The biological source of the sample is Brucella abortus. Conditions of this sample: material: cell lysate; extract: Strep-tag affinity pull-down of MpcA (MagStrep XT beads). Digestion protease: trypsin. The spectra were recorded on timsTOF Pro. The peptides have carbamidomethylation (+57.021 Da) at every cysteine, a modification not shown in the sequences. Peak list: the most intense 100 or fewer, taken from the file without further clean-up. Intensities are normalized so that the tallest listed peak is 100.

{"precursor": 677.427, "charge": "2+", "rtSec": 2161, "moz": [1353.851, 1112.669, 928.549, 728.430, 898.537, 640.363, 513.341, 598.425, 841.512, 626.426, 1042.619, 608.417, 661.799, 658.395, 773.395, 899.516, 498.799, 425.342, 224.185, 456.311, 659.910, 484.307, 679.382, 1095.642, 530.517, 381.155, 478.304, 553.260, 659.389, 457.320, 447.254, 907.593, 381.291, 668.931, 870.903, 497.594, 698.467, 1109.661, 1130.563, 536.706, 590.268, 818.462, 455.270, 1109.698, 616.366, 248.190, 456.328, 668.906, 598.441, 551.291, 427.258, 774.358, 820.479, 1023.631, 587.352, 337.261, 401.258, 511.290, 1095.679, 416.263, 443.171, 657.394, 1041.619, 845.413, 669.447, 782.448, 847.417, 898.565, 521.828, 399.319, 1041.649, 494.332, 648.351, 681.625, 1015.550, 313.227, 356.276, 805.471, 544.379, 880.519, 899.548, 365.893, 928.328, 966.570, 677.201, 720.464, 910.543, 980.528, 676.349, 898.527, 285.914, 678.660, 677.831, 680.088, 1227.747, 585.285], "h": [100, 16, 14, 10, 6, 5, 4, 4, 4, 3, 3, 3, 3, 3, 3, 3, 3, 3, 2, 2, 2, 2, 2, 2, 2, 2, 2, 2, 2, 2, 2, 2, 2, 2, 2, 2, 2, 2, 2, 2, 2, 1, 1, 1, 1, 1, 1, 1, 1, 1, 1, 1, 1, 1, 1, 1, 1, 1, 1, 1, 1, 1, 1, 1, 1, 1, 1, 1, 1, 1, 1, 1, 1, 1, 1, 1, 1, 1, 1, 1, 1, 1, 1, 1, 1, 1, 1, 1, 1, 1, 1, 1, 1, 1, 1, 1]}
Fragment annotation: 657.394 (y6), 728.430 (y7), 841.512 (y8), 928.549 (y9), 1112.669 (y11), 313.227 (b3), 513.341 (b5), 626.426 (b6), 898.537 (b9), 640.363 (y6-NH3), 910.543 (y9-H2O), 1023.631 (y10-H2O), 1095.642 (y11-NH3), 608.417 (b6-H2O), 880.519 (b9-H2O), 598.425 (a6), 668.906 (parent-NH3++), 1353.851 (parent), 899.548 (b9 iso1)
Sequence: KIALSIANSPLVK
Conf.: 99%
Chemical formula: C62H112N16O17 | Cleavages seen: 7 of 12 | Source protein: Arginine biosynthesis bifunctional protein ArgJ (argJ, Q57AV8) | Stretches of unproven order: K1-I2, N8-S9, P10-K13